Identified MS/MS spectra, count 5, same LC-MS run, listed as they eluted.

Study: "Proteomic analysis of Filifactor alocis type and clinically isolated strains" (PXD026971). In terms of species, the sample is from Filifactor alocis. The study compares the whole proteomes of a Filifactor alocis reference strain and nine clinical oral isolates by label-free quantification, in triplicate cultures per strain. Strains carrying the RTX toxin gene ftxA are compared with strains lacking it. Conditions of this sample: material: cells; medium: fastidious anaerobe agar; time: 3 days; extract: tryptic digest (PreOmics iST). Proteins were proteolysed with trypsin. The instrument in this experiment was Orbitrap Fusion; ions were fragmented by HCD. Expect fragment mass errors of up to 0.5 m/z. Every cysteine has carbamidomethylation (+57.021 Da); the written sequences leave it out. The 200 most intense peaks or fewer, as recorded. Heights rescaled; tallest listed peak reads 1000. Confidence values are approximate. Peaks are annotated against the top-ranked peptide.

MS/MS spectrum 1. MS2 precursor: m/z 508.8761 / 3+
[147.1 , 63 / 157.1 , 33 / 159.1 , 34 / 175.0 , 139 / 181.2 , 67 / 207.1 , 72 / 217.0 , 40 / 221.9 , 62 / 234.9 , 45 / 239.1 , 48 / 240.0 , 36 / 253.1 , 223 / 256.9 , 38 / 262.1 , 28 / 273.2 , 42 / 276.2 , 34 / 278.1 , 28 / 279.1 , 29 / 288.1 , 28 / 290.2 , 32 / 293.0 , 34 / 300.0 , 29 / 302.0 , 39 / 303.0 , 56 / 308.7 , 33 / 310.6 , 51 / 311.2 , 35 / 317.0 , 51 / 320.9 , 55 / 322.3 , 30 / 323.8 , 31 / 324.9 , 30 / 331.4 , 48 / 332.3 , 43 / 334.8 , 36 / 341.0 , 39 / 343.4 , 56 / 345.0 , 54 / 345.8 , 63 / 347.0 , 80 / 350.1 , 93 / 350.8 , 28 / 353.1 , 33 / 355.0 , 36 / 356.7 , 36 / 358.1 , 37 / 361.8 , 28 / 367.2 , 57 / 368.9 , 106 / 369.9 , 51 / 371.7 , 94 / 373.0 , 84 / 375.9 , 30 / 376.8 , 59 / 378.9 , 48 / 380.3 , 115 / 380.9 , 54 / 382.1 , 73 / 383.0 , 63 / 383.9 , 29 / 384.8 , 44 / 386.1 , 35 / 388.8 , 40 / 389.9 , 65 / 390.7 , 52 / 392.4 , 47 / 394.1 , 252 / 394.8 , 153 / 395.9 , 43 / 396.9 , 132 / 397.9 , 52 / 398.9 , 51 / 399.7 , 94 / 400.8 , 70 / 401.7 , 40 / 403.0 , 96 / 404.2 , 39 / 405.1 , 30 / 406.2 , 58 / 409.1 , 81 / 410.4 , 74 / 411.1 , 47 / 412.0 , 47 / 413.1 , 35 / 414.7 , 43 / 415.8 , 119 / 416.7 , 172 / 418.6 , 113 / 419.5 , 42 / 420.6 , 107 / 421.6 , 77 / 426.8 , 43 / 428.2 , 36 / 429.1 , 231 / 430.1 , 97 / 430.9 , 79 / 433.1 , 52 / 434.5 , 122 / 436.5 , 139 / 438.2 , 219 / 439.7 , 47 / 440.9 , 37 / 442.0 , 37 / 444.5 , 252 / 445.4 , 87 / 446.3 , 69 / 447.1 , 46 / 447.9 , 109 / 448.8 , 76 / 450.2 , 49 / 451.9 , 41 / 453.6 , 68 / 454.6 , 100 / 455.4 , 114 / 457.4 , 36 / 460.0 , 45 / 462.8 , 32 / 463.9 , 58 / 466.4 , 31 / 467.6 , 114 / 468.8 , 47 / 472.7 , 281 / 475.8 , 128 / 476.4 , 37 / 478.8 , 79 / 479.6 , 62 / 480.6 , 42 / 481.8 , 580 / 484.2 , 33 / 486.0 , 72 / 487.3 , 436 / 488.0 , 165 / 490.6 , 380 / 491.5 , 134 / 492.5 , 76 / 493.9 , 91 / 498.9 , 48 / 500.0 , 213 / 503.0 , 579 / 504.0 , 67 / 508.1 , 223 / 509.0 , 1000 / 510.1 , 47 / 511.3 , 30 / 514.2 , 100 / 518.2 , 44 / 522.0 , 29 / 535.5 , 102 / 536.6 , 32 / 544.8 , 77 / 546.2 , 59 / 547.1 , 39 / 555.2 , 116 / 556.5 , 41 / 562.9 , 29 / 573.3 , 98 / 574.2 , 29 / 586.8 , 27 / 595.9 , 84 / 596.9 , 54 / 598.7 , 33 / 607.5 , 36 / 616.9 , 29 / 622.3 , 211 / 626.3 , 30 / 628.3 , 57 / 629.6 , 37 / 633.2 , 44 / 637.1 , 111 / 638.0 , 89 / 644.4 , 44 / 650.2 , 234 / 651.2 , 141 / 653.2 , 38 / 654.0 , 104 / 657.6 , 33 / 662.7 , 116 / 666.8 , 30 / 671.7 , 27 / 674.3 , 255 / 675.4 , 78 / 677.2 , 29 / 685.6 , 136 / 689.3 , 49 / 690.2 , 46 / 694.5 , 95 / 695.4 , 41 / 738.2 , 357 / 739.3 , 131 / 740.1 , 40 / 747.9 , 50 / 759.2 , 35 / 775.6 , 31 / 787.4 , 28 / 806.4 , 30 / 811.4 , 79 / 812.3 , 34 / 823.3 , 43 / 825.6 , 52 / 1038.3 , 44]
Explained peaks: 175.0 [y1] | 290.2 [y2] | 738.2 [y6] | 438.2 [y7^2] | 555.2 [y9^2] | 694.5 [y11^2] | 253.1 [b2] | 650.2 [b5] | 394.1 [b6^2] | 444.5 [b7^2] | 544.8 [b9^2] | 622.3 [a5] | 637.1 [y5 or y10^2] | 503.0 [p-18^3] | 739.3 [y6 13C]
Peptide matches: {"HDYAYHTEAM(+15.99)DR": "99%"}
Modified residues: oxidation on M10
Error: -2.3 ppm
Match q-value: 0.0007

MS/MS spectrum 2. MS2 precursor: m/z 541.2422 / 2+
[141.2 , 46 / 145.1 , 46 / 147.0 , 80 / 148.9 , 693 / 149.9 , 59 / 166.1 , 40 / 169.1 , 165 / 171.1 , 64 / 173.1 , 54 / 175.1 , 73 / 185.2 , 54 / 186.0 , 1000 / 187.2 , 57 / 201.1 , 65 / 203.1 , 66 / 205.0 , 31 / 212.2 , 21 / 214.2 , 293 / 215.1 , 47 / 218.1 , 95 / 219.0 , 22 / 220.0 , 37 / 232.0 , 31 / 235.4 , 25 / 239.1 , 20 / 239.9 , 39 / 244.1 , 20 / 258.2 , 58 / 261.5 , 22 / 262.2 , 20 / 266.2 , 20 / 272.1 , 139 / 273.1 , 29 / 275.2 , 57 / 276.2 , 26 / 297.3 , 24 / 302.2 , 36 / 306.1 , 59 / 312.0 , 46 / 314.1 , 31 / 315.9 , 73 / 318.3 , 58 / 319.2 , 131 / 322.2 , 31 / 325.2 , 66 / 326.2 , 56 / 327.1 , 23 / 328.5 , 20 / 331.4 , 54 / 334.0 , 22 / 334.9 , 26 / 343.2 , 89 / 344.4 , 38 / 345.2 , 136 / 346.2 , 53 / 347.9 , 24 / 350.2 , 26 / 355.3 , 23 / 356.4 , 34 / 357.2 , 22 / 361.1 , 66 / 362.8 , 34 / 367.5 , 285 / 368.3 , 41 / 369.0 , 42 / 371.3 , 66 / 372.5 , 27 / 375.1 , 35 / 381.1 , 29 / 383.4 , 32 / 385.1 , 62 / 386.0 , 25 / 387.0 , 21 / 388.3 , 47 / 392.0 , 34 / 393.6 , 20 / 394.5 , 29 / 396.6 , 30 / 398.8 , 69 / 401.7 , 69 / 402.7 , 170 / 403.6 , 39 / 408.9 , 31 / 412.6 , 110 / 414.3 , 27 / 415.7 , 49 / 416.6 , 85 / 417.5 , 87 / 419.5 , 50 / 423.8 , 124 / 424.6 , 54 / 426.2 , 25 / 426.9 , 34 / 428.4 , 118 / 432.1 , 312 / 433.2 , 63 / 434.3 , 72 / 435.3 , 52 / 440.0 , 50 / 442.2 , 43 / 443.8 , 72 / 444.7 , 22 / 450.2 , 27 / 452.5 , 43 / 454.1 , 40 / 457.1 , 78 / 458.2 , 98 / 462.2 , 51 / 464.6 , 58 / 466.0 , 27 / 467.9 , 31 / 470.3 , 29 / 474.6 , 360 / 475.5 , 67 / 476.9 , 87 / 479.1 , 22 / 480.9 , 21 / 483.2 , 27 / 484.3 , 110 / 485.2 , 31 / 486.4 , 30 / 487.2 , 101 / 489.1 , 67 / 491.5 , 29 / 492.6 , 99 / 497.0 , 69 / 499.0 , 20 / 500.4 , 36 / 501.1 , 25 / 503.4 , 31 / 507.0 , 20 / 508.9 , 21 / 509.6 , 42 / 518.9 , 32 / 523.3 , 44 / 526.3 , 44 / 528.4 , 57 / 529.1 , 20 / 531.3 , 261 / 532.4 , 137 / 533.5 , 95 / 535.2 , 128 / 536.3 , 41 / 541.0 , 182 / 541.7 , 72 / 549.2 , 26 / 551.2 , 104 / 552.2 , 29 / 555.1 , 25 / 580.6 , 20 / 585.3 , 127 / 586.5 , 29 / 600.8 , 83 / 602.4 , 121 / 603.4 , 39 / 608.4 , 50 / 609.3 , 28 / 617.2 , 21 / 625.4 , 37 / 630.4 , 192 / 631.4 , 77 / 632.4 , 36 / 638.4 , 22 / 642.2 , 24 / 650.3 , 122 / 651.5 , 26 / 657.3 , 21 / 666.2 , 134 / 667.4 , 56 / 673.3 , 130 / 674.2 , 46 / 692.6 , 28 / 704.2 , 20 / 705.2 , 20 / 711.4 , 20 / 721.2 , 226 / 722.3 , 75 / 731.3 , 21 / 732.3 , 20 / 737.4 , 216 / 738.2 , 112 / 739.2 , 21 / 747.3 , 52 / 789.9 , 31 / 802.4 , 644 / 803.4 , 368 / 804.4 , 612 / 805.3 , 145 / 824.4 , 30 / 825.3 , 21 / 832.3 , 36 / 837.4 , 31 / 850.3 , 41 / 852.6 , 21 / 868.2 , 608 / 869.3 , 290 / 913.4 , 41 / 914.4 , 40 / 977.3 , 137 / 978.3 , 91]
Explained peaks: 175.1 [y1] | 306.1 [y2] | 535.2 [y4] | 650.3 [y5] | 721.2 [y6] | 868.2 [y7] | 484.3 [y8^2] | 214.2 [b2] | 432.1 [b4] | 343.2 [b3-18] | 529.1 [b5-18] | 186.0 [a2] | 433.2 [b4 13C] | 536.3 [y4 13C] | 722.3 [y6 13C] | 869.3 [y7 13C]
Peptide matches: {"NVM(+15.99)ADTQMR": "90%", "NVMADTQM(+15.99)R": "10%"}
Localization is not certain.
Modified residues: oxidation on M3
Error: +0.6 ppm

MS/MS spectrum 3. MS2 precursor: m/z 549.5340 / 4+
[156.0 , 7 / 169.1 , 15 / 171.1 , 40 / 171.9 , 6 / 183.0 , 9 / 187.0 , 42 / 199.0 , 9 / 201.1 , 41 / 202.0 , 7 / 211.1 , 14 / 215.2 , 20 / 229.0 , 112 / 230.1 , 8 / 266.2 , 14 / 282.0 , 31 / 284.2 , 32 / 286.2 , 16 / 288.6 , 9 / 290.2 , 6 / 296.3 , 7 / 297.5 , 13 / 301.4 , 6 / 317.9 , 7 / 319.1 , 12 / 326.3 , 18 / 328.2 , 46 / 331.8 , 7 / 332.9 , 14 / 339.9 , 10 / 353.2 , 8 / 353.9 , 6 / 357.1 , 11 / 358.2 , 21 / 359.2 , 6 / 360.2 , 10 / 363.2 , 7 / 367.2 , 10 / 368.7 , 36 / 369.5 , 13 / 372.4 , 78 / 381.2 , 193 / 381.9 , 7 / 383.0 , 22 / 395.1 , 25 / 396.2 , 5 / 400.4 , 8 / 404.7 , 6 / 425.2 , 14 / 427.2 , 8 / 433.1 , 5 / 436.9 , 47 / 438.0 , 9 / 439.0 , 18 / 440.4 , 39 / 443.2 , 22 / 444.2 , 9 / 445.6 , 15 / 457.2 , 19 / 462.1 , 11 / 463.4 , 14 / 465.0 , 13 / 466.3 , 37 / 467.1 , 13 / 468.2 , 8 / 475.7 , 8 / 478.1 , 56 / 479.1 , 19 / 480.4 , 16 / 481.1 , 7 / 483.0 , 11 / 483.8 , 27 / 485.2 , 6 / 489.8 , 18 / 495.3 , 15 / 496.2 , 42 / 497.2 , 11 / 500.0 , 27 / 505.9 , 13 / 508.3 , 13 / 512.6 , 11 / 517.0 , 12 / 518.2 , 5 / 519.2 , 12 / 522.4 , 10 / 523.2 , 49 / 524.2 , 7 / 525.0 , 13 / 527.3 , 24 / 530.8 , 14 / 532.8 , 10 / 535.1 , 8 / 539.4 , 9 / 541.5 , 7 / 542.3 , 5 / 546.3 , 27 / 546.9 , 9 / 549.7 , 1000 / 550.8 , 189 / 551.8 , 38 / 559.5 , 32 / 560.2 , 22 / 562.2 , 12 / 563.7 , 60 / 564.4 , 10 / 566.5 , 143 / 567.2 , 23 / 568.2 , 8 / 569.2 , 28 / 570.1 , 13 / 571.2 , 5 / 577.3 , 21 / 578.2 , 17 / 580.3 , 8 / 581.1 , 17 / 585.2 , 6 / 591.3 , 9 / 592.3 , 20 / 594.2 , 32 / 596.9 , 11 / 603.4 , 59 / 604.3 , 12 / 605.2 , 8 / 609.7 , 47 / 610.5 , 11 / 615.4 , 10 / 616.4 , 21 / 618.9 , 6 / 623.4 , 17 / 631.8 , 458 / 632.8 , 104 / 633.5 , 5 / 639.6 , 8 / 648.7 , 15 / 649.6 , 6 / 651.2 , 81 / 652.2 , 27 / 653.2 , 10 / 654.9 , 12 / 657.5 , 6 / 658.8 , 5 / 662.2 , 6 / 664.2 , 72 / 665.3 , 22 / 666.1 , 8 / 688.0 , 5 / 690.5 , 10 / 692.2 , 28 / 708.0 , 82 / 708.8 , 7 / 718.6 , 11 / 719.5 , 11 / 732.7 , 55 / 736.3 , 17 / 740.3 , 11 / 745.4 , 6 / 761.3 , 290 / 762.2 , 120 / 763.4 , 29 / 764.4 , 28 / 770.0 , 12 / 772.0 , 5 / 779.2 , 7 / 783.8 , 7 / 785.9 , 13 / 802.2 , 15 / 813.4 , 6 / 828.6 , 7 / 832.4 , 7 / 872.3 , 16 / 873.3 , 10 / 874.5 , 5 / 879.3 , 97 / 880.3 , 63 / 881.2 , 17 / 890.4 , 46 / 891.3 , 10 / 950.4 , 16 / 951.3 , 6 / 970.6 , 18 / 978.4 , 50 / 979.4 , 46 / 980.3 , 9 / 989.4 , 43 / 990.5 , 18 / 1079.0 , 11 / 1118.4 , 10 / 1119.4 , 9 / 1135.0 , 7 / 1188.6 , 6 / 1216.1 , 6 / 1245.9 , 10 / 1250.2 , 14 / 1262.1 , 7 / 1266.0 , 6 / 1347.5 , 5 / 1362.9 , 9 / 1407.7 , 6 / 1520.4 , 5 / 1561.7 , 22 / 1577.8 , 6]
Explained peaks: 496.2 [y4] | 567.2 [y5] | 664.2 [y6] | 761.3 [y7] | 381.2 [y7^2] | 890.4 [y8] | 989.4 [y9] | 1118.4 [y10] | 609.7 [y11^2] | 282.0 [b3] | 395.1 [b4] | 523.2 [b6] | 594.2 [b7] | 651.2 [b8] | 879.3 [b10] | 440.4 [b10^2] | 978.4 [b11] | 872.3 [y8-18] | 396.2 [b4 13C] | 497.2 [y4 13C] | 524.2 [b6 13C] | 568.2 [y5 13C] | 652.2 [b8 13C] | 665.3 [y6 13C] | 762.2 [y7 13C] | 873.3 [y8-18 13C] | 880.3 [b10 13C] | 891.3 [y8 13C] | 990.5 [y9 13C] | 1119.4 [y10 13C]
Peptide matches: {"SGHLAGAGLDVVEVEPPAPDHK": "99%"}
Modified residues: none
Error: +2.3 ppm
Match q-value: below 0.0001

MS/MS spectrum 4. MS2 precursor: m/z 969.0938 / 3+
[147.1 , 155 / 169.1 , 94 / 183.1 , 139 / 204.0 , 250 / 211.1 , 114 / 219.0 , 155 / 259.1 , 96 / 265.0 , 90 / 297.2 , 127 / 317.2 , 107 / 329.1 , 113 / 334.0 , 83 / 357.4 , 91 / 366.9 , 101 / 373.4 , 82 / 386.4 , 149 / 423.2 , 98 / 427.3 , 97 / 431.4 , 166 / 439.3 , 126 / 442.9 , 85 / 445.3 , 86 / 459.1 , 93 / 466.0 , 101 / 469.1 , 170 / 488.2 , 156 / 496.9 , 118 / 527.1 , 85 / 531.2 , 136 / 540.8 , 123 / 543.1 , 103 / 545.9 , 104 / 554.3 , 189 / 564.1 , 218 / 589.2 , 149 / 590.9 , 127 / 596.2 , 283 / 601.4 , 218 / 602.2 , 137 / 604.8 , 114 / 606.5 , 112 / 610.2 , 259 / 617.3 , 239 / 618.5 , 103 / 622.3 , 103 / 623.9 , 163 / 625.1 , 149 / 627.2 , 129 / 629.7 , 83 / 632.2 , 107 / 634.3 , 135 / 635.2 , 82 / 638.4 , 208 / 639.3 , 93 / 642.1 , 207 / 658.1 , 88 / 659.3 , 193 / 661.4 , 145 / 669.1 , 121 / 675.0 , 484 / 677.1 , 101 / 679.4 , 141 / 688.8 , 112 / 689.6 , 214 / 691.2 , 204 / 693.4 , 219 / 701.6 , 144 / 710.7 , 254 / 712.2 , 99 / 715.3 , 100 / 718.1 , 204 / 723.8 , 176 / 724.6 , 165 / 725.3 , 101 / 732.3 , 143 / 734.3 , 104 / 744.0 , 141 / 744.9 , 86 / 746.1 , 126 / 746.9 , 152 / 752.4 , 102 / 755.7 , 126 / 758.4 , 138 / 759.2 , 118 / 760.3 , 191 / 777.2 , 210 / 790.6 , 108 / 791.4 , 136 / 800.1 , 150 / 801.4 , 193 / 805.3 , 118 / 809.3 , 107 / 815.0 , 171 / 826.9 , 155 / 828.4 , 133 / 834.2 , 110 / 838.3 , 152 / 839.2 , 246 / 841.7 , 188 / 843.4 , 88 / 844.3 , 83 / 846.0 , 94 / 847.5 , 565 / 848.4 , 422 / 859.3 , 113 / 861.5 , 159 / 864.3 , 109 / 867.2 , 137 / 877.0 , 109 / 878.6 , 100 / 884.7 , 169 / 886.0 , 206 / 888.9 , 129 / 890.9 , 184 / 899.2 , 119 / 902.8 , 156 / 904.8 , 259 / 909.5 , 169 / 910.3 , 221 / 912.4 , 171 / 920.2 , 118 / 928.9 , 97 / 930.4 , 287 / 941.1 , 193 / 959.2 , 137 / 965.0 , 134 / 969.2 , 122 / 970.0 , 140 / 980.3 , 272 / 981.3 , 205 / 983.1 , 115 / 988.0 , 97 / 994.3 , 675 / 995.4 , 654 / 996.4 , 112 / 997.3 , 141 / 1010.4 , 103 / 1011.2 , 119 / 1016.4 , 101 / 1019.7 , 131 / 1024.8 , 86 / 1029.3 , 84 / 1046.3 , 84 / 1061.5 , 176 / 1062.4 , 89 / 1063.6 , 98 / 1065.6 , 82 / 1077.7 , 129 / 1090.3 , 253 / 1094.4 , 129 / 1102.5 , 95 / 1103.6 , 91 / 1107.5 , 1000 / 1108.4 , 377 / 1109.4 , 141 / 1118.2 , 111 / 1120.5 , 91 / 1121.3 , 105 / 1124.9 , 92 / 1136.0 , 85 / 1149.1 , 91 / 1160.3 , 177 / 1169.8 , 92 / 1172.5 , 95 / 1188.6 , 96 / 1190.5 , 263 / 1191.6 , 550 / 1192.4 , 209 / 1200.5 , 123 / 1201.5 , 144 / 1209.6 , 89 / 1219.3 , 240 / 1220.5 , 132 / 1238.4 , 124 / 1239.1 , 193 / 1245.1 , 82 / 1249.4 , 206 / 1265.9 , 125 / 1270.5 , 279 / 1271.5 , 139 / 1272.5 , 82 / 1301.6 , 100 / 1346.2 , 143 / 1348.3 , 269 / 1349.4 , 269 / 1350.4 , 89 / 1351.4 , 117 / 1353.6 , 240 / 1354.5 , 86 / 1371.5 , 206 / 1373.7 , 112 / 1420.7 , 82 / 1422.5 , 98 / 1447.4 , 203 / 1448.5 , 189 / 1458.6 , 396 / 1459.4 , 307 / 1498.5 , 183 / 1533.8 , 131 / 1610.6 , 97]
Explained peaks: 204.0 [y2] | 488.2 [y5] | 732.3 [y7] | 847.5 [y8] | 994.3 [y9] | 1107.5 [y10] | 1270.5 [y11] | 1458.6 [y13] | 859.3 [b8] | 930.4 [b9] | 1090.3 [b10] | 1219.3 [b11] | 1348.3 [b12] | 675.0 [b12^2] | 1447.4 [b13] | 1209.6 [b21^2] | 1351.4 [b24^2] | 1108.4 [y10 13C] | 1220.5 [b11 13C] | 1271.5 [y11 13C] | 1349.4 [b12 13C] | 1448.5 [b13 13C] | 1459.4 [y13 13C]
Peptide matches: {"VFMHDGATACEEVSTYLFDDEGNLGK": "99%"}
Modified residues: only the fixed ones
Error: +0.5 ppm
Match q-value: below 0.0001

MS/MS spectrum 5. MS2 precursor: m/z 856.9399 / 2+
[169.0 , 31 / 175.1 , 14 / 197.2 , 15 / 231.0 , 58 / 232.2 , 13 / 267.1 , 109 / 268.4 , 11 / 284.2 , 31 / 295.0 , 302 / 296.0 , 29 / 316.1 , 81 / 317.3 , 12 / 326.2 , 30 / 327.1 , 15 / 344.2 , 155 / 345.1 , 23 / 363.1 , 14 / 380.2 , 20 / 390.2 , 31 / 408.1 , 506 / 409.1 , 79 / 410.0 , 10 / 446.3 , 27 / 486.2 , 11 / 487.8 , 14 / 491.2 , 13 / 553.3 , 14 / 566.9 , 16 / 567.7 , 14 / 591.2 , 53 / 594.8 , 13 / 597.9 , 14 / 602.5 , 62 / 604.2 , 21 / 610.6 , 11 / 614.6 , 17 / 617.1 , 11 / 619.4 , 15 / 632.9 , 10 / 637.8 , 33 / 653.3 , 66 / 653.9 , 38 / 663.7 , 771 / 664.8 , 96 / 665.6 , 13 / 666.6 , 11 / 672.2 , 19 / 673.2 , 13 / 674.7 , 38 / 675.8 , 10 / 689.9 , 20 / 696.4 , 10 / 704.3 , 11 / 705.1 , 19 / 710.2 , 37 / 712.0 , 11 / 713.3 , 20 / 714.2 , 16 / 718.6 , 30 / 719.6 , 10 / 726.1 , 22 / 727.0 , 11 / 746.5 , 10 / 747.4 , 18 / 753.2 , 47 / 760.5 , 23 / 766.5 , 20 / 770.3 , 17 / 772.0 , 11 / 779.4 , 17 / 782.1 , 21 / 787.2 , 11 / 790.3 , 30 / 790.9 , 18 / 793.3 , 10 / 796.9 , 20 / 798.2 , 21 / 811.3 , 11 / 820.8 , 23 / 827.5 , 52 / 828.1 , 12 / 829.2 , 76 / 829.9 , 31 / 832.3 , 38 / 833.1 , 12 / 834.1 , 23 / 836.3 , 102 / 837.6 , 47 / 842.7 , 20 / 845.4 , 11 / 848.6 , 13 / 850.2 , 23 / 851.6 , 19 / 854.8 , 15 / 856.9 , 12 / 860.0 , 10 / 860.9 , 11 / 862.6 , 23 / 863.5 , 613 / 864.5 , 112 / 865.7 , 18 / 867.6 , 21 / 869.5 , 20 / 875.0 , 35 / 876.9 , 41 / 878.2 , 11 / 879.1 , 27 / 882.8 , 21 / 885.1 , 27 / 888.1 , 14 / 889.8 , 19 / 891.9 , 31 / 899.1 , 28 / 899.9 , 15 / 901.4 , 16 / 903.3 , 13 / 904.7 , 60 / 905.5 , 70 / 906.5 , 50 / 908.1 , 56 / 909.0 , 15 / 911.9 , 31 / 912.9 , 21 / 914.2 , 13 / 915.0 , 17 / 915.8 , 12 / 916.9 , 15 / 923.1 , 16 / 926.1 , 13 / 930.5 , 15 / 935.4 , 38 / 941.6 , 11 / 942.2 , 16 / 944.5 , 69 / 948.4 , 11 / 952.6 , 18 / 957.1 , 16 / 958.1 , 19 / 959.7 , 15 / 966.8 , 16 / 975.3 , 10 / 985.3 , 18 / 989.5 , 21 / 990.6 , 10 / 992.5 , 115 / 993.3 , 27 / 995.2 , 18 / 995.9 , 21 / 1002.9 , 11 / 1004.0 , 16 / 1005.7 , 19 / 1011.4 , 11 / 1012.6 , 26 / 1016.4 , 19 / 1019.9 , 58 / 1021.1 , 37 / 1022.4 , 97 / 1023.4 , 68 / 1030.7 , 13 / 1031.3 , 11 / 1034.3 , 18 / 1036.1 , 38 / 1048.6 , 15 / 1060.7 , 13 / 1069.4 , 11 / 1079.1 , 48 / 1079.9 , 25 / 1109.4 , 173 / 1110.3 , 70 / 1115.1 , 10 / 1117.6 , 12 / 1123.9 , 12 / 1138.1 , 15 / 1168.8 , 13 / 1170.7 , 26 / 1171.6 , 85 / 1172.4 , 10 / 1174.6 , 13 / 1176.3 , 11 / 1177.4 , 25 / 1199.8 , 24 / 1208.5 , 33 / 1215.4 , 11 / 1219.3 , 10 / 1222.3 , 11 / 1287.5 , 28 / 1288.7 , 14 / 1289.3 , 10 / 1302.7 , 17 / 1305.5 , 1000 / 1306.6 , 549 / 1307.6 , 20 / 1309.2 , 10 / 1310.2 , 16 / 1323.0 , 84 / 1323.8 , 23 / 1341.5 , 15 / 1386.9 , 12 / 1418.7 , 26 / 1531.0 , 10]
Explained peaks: 446.3 [y4] | 836.3 [y8] | 935.4 [y9] | 1022.4 [y10] | 1109.4 [y11] | 1208.5 [y12] | 1305.5 [y13] | 653.3 [y13^2] | 1418.7 [y14] | 295.0 [b2] | 408.1 [b3] | 604.2 [b5] | 1287.5 [y13-18] | 267.1 [a2] | 380.2 [a3] | 409.1 [b3 13C] | 1023.4 [y10 13C] | 1110.3 [y11 13C] | 1288.7 [y13-18 13C] | 1306.6 [y13 13C]
Peptide matches: {"M(+15.99)FIPVSSVGDAFGLTR": "99%"}
Modified residues: oxidation on M1
Error: +2.9 ppm
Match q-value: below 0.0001